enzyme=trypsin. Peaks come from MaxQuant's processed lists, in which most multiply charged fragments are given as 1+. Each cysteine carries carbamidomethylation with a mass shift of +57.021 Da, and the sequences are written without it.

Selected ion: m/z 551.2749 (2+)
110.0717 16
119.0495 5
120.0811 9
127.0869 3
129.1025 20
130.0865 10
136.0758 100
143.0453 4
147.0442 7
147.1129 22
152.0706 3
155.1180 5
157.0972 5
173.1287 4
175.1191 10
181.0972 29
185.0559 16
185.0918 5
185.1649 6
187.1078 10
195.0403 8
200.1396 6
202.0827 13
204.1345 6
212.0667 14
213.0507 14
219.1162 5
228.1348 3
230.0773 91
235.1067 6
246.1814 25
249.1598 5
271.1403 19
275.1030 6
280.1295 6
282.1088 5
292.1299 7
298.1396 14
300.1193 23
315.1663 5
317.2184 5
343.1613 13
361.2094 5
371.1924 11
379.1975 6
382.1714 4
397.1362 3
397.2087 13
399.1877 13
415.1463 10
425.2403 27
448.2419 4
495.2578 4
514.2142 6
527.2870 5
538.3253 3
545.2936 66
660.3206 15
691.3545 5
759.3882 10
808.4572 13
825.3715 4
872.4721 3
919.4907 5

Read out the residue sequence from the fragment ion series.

The precursor sits at m/z 551.2749 with charge 2+, so the neutral mass is 1100.535 Da.

For the y series, read from the C-terminus and start from water plus a proton (19.018):
y1 147.1129: +128.0951 = K
y2 246.1814: +99.0685 = V
y3 361.2094: +115.0280 = D
y4 448.2419: +87.0325 = S
y5 545.2936: +97.0517 = P
y6 660.3206: +115.0270 = D
y7 759.3882: +99.0676 = V
y8 872.4721: +113.0839 = L/I
From: last y ion; to: whole peptide (MH+); difference: 229.07 = a mass that would fit D + N

In the b series, reading runs from the N-terminus and begins at a proton (1.007):
b2 230.0773: +229.0700 = a mass that would fit D + N
b3 343.1613: +113.0840 = L/I

Partial sequence: {229.0700}LVDPSDVK. L is written for L/I.

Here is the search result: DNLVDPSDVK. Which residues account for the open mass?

DN weighs 229.070, for the gap of 229.0700.
Whole peptide: calculated 1100.535 Da, measured 1100.535.

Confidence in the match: 99%
Assignments: 147.1129 is y1, 246.1814 is y2, 361.2094 is y3, 448.2419 is y4, 545.2936 is y5, 660.3206 is y6, 759.3882 is y7, 872.4721 is y8, 230.0773 is b2, 343.1613 is b3, 129.1025 is y1-H2O, 130.0865 is y1-NH3, 527.2870 is y5-H2O, 371.1924 is y7-H2O^2, 212.0667 is b2-H2O, 213.0507 is b2-NH3, 202.0827 is a2, 315.1663 is a3, 282.1088 is internal DPS-H2O, 300.1193 is internal DPS, 399.1877 is internal VDPS, 415.1463 is internal DPSD, 425.2403 is internal LVDP